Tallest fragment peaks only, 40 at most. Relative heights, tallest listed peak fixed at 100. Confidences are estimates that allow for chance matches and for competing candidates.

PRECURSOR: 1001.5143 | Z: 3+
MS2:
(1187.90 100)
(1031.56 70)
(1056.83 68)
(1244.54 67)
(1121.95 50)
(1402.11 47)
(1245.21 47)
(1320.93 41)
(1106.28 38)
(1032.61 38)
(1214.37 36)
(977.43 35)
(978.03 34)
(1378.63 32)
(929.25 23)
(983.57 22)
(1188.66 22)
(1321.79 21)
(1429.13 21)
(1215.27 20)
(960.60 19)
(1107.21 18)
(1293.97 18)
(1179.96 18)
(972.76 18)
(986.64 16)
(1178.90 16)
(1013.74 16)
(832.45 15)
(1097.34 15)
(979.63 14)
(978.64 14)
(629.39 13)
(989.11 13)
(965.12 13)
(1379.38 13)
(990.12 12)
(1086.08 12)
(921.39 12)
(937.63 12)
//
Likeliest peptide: VTSEVIYVSAIDEITHTIAQANANVDTK (almost certain)
Modified residues: none; Elemental formula: C130H212N34O47; Monoisotopic mass: 3001.5244 Da; Precursor error: -1.1 ppm; Share of listed intensity explained: 64%; Cleavages seen: 14 of 27; Neutral mass: 3001.521 Da
Fragment ions: 832.45: y8, 977.43: y18(2+), 986.64: b18(2+), 1031.56: y10, 1032.61: y10 iso1, 1056.83: y20(2+), 1086.08: b20(2+), 1106.28: y21(2+), 1121.95: b21(2+), 1187.90: y22(2+), 1214.37: b23(2+), 1244.54: y23(2+), 1245.21: y12, 1293.97: y24(2+), 1320.93: b25(2+), 1402.11: y26(2+), 1429.13: b27(2+)

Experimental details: Species in the dataset: Bathymodiolus thermophilus and Bathymodiolus azoricus. Conditions of this sample: material: gill tissue. Proteolysis was carried out with trypsin. Fragment masses are of low resolution, good to about 0.5 m/z.